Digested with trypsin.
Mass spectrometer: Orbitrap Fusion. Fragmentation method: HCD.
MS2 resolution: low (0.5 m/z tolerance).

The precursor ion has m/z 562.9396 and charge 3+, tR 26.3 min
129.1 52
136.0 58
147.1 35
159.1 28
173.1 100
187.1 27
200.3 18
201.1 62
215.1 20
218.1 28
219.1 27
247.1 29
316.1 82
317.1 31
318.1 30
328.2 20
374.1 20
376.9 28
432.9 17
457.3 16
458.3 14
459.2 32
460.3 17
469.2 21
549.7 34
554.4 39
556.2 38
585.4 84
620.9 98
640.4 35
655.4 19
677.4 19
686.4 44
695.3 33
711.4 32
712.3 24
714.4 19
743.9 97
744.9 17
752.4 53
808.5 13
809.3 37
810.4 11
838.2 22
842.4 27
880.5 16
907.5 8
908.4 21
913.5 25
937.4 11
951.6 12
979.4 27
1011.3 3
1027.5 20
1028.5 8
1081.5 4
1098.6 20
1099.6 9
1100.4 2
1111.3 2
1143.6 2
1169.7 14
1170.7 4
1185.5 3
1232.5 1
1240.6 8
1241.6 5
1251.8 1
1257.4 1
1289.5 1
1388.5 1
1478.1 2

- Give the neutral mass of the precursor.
  Neutral mass: 1685.797 Da; formula: (m/z − 1.00728) × 3.

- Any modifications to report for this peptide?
  No modification to report.

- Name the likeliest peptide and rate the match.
  AEDMAAANAMASHLRK (almost certain, 99%)

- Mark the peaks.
  y1-H2O (129.1) | y1 (147.1) | a2 (173.1) | b2 (201.1) | b3 (316.1) | y8++ (457.3) | y10++ (549.7) | y11++ (585.4) | y12++ (620.9) | y5 (640.4) | y13-H2O++ (677.4) | y13++ (686.4) | y6 (711.4) | y14++ (743.9) | y15++ (808.5) | y7 (842.4) | y8 (913.5) | y9 (1027.5) | y9 13C (1028.5) | y10-NH3 (1081.5) | y10 (1098.6) | y10 13C (1099.6) | y11 (1169.7) | y11 13C (1170.7) | y12 (1240.6) | y12 13C (1241.6)

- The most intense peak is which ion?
  What appears at m/z 173.1 is a2, namely the first 2 residues (AE), charge 1+, minus CO.